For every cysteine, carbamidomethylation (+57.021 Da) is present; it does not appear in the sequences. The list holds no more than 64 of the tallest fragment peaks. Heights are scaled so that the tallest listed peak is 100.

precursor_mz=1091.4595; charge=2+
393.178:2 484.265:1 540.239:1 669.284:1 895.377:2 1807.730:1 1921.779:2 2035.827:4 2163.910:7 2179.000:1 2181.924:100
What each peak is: 393.178 is y3, 540.239 is y4, 669.284 is y5, 1807.730 is y14, 1921.779 is y15, 895.377 is b14++, 2035.827 is b16, 2181.924 is parent
Matches:
1. FLNHSTEHQCMQEFMDK [90%]
Modified residues: only the fixed ones | Mass error: -1.5 ppm | Explained intensity: 92% | Backbone bonds with an ion: 6 of 16 | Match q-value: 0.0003 | Protein match: Histamine N-methyltransferase (HNMT, P50135) | Residues: 22-38 | Species: Homo sapiens | Measured neutral mass: 2180.904 Da

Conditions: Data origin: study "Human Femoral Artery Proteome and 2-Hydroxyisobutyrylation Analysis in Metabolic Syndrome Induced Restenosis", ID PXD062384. The sample under study is from Homo sapiens. The peptides come from proteins digested with trypsin. Instrument of acquisition: timsTOF Pro. These are deconvoluted peaks, so an ion of higher charge, the precursor included, can appear at its 1+ m/z.